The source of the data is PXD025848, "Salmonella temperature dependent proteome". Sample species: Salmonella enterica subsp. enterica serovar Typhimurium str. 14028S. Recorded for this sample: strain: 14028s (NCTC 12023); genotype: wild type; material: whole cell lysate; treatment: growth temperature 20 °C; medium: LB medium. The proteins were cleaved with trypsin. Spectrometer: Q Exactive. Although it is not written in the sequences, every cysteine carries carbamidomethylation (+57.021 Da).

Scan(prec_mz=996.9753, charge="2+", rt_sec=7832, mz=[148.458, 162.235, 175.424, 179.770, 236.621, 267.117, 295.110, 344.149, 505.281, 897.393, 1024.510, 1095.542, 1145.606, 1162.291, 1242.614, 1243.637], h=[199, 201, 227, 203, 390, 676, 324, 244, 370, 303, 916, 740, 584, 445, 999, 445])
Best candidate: MYVDEIFAGLDYANFPK
Confidence: good
Runners-up: none in contention
Mods: none
Chemical formula: C94H133N19O27S
Calculated mass: 1991.9339 Da
Matched intensity: 55%
Cleavages seen: 5 of 16
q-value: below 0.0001
Order not shown by the fragments: M1-Y2, V3-I6, G9-A13, N14-K17
Peaks accounted for: 267.117 (a2), 295.110 (b2), 505.281 (y4), 1024.510 (y9), 1095.542 (y10), 1242.614 (y11)